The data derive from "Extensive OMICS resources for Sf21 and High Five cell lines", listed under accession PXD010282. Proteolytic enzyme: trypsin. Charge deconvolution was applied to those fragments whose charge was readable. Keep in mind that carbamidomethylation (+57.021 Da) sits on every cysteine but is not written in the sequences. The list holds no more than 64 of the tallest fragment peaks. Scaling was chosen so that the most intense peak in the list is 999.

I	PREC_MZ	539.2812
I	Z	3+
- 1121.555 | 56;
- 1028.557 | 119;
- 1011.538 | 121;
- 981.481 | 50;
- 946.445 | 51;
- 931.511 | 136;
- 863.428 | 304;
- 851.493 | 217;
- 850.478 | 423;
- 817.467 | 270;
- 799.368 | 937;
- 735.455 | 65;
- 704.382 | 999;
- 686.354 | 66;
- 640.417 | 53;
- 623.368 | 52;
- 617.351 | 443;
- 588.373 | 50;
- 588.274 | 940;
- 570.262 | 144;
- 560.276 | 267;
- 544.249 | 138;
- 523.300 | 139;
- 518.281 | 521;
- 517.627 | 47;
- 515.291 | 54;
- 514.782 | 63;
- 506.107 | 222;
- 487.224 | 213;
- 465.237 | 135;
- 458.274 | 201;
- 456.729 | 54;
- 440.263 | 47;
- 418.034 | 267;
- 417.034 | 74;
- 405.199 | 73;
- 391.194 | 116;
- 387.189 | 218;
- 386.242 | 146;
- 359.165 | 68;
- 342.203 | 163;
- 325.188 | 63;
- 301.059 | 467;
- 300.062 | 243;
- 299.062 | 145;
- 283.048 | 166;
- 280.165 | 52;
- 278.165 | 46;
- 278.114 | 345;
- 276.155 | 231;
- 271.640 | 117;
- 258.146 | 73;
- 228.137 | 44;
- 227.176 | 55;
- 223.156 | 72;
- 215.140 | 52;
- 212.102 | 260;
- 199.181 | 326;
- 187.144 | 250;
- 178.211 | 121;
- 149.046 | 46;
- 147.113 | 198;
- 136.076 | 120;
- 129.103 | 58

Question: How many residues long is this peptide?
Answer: A total of 14 residues.

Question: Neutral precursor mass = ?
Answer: The expression (m/z − 1.00728) × 3 evaluates to 1614.822 Da.

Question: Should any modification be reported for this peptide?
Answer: Negative.

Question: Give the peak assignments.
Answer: 147.113: y1, 276.155: y2, 405.199: y3, 518.281: y4, 617.351: y5, 704.382: y6, 817.467: y7, 931.511: y8, 1028.557: y9, 514.782: y9²⁺, 359.165: b3, 487.224: b4, 588.274: b5, 799.368: b7, 456.729: b8²⁺, 129.103: y1-H2O, 258.146: y2-H2O, 387.189: y3-H2O, 1011.538: y9-NH3, 570.262: b5-H2O, 981.481: b9-H2O, 560.276: a5, 212.102: internal-PN, 325.188: internal-PNL, 342.203: internal-VIE

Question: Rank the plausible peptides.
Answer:
1) SRDQTPNLSVIEEK [99%]

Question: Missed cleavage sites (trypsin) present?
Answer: 1, located after R2.

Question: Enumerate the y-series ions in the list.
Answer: y1, y2, y3, y4, y5, y6, y7, y8 and y9.